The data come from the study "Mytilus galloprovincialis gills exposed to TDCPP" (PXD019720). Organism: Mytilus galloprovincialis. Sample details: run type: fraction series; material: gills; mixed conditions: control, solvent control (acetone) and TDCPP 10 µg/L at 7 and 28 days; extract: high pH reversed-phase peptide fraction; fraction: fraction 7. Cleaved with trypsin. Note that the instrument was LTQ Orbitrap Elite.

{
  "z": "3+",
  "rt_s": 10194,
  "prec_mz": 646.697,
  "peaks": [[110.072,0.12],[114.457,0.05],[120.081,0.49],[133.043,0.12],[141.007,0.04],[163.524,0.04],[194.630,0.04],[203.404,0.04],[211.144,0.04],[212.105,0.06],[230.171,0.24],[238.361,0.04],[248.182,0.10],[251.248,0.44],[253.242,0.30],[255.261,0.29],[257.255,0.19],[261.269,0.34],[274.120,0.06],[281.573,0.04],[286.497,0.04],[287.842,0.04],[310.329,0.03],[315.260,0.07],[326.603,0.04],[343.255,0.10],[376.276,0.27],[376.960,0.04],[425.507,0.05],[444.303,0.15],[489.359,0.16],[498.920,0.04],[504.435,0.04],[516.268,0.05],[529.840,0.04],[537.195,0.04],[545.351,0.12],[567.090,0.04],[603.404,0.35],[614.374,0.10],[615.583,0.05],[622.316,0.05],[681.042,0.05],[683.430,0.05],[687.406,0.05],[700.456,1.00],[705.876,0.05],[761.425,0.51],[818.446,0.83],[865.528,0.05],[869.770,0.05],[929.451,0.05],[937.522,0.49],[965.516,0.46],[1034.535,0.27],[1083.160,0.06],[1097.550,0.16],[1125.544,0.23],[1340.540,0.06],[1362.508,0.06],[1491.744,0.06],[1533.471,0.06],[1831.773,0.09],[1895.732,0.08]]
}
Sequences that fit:
1. [+229.1629]-LTTTDGFC[+57.0215]LPNLK[+229.1629] - 99%
Mods: a TMT 6/10/11-plex tag on the N-terminus, carbamidomethylation on C8 and a TMT 6/10/11-plex tag on K13
Formula: C81[13C]8H146N18[15N]2O25S
Matched intensity: 61%
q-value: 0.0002
Order not fixed by the main ion series: T4-D5
Peak identities:
immonium F	120.081
immonium C(cam)	133.043
internal LP	211.144
internal PN	212.105
tag ion	230.171
internal C[+57.0215]L	274.120
a1	315.260
b1	343.255
y1	376.276
b2	444.303
y2	489.359
b3	545.351
y3	603.404
y4-NH3	683.430
y4	700.456
b5	761.425
b6	818.446
a7	937.522
b7	965.516
a8	1097.550
b8	1125.544